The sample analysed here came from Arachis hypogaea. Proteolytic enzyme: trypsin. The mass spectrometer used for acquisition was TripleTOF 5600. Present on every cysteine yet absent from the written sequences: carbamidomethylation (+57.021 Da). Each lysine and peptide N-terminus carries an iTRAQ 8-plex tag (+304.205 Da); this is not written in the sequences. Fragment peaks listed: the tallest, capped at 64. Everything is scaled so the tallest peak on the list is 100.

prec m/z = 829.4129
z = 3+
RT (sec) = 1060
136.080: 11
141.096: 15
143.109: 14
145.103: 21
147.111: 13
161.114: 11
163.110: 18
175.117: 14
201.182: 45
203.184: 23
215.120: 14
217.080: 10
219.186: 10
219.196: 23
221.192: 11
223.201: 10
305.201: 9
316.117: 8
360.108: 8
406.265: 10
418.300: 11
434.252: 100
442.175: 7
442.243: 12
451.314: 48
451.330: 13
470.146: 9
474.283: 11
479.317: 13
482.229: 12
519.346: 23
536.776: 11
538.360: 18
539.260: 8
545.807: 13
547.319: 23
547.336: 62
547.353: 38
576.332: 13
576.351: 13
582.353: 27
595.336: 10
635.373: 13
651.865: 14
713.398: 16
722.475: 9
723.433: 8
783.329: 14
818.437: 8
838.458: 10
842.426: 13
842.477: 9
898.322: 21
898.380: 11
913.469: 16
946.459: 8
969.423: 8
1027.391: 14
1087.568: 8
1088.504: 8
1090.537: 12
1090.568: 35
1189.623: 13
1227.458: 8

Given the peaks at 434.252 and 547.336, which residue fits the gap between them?
The spacing of 113.084 matches leucine or isoleucine (L/I), whose residue mass is 113.084.

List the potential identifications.
EIPPTQDEDDEAEMMK
Estimated confidence: near certain
Not ruled out: none in contention

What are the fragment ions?
m/z 434.25: b1
m/z 451.31: y1
m/z 519.35: a2
m/z 547.34: b2
m/z 582.35: y2
m/z 713.40: y3
m/z 723.43: b4-18
m/z 842.43: y4
m/z 842.48: b5
m/z 913.47: y5